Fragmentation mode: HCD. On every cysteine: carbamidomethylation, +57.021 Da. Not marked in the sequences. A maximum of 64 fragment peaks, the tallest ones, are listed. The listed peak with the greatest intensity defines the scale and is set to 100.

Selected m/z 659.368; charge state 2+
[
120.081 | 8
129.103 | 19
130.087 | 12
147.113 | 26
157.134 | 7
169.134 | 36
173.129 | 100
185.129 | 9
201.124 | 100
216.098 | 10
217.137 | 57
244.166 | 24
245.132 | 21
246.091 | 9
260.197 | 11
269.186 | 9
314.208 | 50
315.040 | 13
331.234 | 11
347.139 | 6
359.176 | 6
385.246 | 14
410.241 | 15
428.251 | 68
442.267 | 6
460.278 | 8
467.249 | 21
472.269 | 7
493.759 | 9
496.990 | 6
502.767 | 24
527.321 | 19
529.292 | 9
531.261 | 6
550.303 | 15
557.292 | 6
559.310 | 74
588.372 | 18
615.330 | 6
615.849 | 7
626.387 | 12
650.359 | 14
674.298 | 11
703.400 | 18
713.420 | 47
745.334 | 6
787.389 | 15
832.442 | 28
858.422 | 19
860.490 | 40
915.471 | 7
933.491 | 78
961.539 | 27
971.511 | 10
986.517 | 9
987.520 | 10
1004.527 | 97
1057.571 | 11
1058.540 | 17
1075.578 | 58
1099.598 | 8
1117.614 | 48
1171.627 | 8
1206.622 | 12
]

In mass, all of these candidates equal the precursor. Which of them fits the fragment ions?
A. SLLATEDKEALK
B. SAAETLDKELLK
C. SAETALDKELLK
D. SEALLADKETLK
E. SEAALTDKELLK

SLLATEDKEALK (A).

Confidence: 99%
Fragment ions: 147.113 = y1; 260.197 = y2; 331.234 = y3; 460.278 = y4; 588.372 = y5; 703.400 = y6; 832.442 = y7; 933.491 = y8; 467.249 = y8^2; 1004.527 = y9; 502.767 = y9^2; 1117.614 = y10; 559.310 = y10^2; 615.849 = y11^2; 201.124 = b2; 314.208 = b3; 385.246 = b4; 615.330 = b6; 1058.540 = b10; 1171.627 = b11; 129.103 = y1-H2O; 130.087 = y1-NH3; 442.267 = y4-H2O; 986.517 = y9-H2O; 493.759 = y9-H2O^2; 1099.598 = y10-H2O; 550.303 = y10-H2O^2; 173.129 = a2; 650.359 = precursor-H2O^2; 157.134 = int(LA-CO); 185.129 = int(LA); 987.520 = y9-H2O+i